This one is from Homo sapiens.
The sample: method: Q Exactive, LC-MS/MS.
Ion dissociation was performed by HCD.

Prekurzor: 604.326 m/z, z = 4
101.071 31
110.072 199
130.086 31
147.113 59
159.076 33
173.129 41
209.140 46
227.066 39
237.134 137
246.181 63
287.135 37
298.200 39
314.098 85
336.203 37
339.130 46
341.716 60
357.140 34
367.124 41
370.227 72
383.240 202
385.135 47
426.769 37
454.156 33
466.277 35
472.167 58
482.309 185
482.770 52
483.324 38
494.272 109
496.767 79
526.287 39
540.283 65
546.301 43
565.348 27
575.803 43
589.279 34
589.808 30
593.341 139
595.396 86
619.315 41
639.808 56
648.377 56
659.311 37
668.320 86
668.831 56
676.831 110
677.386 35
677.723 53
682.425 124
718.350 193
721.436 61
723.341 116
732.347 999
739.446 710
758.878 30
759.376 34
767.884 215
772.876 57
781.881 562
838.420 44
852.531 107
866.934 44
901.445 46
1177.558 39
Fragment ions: [(147.113, "y1 +K"), (246.181, "y2 +V"), (383.240, "y3 +H"), (482.309, "y4 +V"), (595.396, "y5 +L"), (298.200, "y5^2"), (682.425, "y6 +S"), (341.716, "y6^2"), (739.446, "y7 +G"), (370.227, "y7^2"), (852.531, "y8 +L"), (426.769, "y8^2"), (648.377, "y18^3"), (677.386, "y19^3 +S"), (227.066, "b2 +(-17.03)-QD"), (314.098, "b3 +S"), (385.135, "b4 +A"), (472.167, "b5 +S"), (1177.558, "b11"), (589.279, "b11^2"), (639.808, "b12^2 +T"), (668.320, "b13^2 +G"), (732.347, "b14^2 +Q"), (781.881, "b15^2 +V"), (866.934, "b17^2 +LG"), (130.086, "y1-NH3"), (721.436, "y7-H2O"), (367.124, "b4-H2O"), (454.156, "b5-H2O"), (659.311, "b13-H2O^2"), (723.341, "b14-H2O^2"), (772.876, "b15-H2O^2"), (901.445, "b18-H2O^2"), (357.140, "a4"), (159.076, "int(SA)"), (209.140, "int(VH-CO)"), (237.134, "int(VH)"), (287.135, "int(TGQ)"), (336.203, "int(VHV)"), (101.071, "imm. Q"), (110.072, "imm. H"), (677.723, "y19^3+i")]
Proposed sequence: (-17.03)-QDSASPIRTTHTGQVLGSLVHVK, 0.99
Modifications: cyclisation to pyroglutamate on the N-terminus; Share of listed intensity explained: 77%; Bonds covered: 16 of 22; From protein: Cocaine esterase (CES2, O00748); Species: Homo sapiens; Order taken from the database: Q1-D2, P6-H11